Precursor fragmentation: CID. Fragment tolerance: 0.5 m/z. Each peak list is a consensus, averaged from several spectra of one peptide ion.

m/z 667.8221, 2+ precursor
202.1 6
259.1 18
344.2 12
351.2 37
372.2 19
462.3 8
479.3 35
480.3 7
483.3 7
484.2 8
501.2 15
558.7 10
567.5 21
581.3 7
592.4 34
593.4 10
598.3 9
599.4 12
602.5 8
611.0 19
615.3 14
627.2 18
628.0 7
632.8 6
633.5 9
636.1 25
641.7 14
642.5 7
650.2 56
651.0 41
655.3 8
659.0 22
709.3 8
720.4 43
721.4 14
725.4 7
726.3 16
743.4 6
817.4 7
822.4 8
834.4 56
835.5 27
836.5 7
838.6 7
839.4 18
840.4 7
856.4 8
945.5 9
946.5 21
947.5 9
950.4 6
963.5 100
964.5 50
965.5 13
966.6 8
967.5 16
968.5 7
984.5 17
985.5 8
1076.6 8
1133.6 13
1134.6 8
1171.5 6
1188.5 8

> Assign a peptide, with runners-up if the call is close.
NSGIENGALQGM[Oxidation]K
Est. probability: 0.99

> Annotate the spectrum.
b2 202.1, b3 259.1, a4 344.2, y3 351.2, b4 372.2, y4-NH3 462.3, y4 479.3, y4 isotope 480.3, b5-H2O 483.3, b5-NH3 484.2, b5 501.2, y11++ 567.5, y5 592.4, y5 isotope 593.4, b6-NH3 598.3, y12++ 611.0, b6 615.3, b7-NH3 655.3, precursor-H2O++ 659.0, y7 720.4, y7 isotope 721.4, b8-H2O 725.4, b8-NH3 726.3, b8 743.4, y8-NH3 817.4, y8 834.4, y8 isotope 835.5, b9-NH3 839.4, b9-NH3 isotope 840.4, b9 856.4, y9-H2O 945.5, y9-NH3 946.5, y9-NH3 isotope 947.5, y9 963.5, y9 isotope 964.5, b10-NH3 967.5, b10-NH3 isotope 968.5, b10 984.5, b10 isotope 985.5, y10 1076.6, y11 1133.6, y11 isotope 1134.6, b12-NH3 1171.5, b12 1188.5